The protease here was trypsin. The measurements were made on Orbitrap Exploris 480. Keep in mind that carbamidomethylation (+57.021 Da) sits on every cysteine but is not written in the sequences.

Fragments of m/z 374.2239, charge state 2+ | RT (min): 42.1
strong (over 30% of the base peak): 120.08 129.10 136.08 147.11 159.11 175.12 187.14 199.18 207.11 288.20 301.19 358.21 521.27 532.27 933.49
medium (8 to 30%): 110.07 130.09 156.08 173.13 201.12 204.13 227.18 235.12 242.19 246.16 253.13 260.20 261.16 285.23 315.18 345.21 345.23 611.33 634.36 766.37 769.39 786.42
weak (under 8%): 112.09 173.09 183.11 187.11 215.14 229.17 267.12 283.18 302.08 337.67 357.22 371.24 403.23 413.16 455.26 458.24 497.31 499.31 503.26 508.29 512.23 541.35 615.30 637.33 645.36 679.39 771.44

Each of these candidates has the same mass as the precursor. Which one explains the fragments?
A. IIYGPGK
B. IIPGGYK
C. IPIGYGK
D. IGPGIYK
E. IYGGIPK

It is A, IIYGPGK.

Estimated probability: 99%
Peak annotations:
129.10  y1-H2O
130.09  y1-NH3
136.08  imm. Y
147.11  y1
187.11  y2-NH3
199.18  a2
204.13  y2
227.18  b2
283.18  y3-H2O
301.19  y3
358.21  y4
521.27  y5
634.36  y6